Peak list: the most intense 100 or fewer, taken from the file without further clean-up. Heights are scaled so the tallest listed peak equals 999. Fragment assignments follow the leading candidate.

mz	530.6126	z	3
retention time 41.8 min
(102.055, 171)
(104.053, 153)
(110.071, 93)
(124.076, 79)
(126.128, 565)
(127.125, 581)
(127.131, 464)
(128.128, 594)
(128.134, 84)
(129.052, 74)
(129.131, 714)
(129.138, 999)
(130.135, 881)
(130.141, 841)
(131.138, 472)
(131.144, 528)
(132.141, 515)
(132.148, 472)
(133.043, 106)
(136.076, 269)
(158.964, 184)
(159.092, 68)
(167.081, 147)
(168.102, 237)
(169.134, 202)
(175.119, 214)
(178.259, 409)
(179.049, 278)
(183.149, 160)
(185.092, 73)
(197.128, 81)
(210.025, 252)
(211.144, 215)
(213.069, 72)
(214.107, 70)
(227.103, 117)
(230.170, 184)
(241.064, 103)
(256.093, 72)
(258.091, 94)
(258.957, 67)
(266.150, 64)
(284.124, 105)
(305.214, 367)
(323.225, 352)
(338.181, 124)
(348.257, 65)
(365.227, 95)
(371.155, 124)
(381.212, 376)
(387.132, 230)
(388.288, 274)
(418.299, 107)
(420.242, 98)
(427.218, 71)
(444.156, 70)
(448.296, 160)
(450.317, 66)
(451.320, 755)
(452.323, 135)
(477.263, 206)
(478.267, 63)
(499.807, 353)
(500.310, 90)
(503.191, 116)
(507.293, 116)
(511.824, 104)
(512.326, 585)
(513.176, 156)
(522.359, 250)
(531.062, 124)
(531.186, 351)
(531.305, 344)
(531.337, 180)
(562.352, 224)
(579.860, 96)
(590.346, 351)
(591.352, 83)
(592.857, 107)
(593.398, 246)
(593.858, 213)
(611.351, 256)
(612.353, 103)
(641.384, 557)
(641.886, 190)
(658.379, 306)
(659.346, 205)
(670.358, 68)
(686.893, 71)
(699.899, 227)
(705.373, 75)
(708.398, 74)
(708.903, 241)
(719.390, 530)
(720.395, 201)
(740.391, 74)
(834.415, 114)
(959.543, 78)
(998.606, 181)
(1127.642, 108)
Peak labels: 179.049 -> y(1), 611.351 -> y(2), 740.391 -> y(3), 420.242 -> b(1), 477.263 -> b(2), 590.346 -> b(3), 719.390 -> b(4), 427.218 -> y(4)-18(2+), 562.352 -> a(3), 102.055 -> imm E, 104.053 -> imm M, 133.043 -> imm C(cam), 305.214 -> whole tag, 126.128 -> reporter, 127.125 -> reporter, 127.131 -> reporter, 128.128 -> reporter, 128.134 -> reporter, 129.131 -> reporter, 129.138 -> reporter, 130.135 -> reporter, 130.141 -> reporter, 131.138 -> reporter, 131.144 -> reporter, 132.141 -> reporter, 132.148 -> reporter, 478.267 -> b(2)+i, 591.352 -> b(3)+i, 612.353 -> y(2)+i, 720.395 -> b(4)+i
Leading candidate: [+304.2071]-DGLEMEK[+304.2071]C[+57.0215]
Reliability: fairly confident, 90%
Elemental formula: C54[13C]14H114N12[15N]4O22S2
Error: +4.6 ppm
Intensity explained: 47%
Taxon: Mus musculus
Precursor neutral mass: 1588.816 Da
Residues the ladder does not order: none

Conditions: Sample species: Mus musculus. Recorded for this sample: material: heart. The digest was prepared with trypsin. For these measurements the instrument was Orbitrap Fusion Lumos and fragmentation was done by HCD.